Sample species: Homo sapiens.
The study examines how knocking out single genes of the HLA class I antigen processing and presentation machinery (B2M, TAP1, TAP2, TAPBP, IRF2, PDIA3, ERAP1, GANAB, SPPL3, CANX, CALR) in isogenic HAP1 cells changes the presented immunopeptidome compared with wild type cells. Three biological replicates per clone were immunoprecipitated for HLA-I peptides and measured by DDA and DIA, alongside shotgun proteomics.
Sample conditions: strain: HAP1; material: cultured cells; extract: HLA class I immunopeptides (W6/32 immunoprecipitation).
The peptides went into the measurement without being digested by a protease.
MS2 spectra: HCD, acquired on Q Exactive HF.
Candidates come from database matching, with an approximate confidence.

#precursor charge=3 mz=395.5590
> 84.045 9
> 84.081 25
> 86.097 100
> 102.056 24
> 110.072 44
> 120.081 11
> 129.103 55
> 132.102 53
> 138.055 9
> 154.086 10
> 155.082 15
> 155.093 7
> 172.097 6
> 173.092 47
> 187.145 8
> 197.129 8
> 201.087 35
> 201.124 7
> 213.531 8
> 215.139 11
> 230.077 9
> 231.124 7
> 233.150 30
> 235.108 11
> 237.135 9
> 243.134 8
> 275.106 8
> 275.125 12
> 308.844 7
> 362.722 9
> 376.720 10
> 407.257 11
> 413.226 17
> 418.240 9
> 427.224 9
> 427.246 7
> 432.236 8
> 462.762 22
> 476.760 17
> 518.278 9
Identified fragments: 132.102 y1 | 233.150 y2 | 201.087 b2 | 427.224 b7^2 | 476.760 b8^2 | 215.139 y2-18 | 427.246 y7-18^2 | 518.278 b9-18^2 | 173.092 a2 | 201.124 int(VT) | 237.135 int(HV) | 243.134 int(EL) | 275.125 int(HH) | 84.045 immonium E-18 | 84.081 immonium K-17 | 86.097 immonium L/I | 102.056 immonium E | 110.072 immonium H
Assignment: AELKHHHVTL [probable]
PTMs: none
Chemical formula: C53H85N17O14
Precursor error: +7.6 ppm
Intensity explained: 63%
Bond coverage: 4 of 9
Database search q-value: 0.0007
Measured neutral mass: 1183.655 Da
Order not fixed by the main ion series: A1-E2, L3-H7